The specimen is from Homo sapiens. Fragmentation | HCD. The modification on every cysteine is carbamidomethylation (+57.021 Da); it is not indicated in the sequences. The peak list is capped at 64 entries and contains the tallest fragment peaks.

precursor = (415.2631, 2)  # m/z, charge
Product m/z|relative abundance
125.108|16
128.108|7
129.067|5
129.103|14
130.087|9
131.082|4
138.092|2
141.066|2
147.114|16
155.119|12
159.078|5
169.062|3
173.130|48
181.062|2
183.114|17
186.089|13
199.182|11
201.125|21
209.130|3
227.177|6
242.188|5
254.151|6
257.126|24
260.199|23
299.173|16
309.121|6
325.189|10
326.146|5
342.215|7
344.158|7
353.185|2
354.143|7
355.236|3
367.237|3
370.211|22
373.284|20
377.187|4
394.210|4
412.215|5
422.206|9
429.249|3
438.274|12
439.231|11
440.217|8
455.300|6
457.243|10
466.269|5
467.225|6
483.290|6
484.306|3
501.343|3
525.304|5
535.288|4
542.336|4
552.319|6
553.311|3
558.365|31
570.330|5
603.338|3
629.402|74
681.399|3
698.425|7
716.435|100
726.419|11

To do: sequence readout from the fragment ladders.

The neutral mass calculated from the precursor m/z 415.2631 and charge 2+ is 828.512 Da.

y series, C-terminal end first, starting from the mass of water plus a proton (19.018):
y1 147.114: +128.096 = K
y2 260.199: +113.085 = L/I
y3 373.284: +113.085 = L/I
y4 501.343: +128.059 = Q
y5 558.365: +57.022 = G
y6 629.402: +71.037 = A
y7 716.435: +87.033 = S
MH+ minus the last y ion: 113.08 = L/I

b series, reading in from the N-terminus, initial value a proton (1.007):
b2 201.125: +200.118 = a gap that could be L/I + S, or T + V
b? 457.243: +256.118 = a gap consistent with Q + Q
b? 570.330: +113.087 = L/I
MH+ less water exceeds the last b ion by 241.18, corresponding to a gap that could be K + L/I

For the matched peptide, LSAGQLLK, the calculated mass is 828.507 Da. The mass differences alone cannot distinguish L from I.

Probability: 0.99
Peak labels: 147.114 = y1 | 260.199 = y2 | 373.284 = y3 | 501.343 = y4 | 558.365 = y5 | 629.402 = y6 | 716.435 = y7 | 201.125 = b2 | 457.243 = b5 | 570.330 = b6 | 129.103 = y1-H2O | 130.087 = y1-NH3 | 242.188 = y2-H2O | 698.425 = y7-H2O | 183.114 = b2-H2O | 254.151 = b3-H2O | 439.231 = b5-H2O | 440.217 = b5-NH3 | 552.319 = b6-H2O | 173.130 = a2 | 429.249 = a5 | 542.336 = a6 | 129.067 = int(AG) | 131.082 = int(SA-CO) | 141.066 = int(SA-H2O) | 159.078 = int(SA) | 186.089 = int(GQ) | 199.182 = int(LL-CO) | 227.177 = int(LL) | 257.126 = int(AGQ) | 299.173 = int(GQL) | 344.158 = int(SAGQ) | 355.236 = int(QLL) | 370.211 = int(AGQL)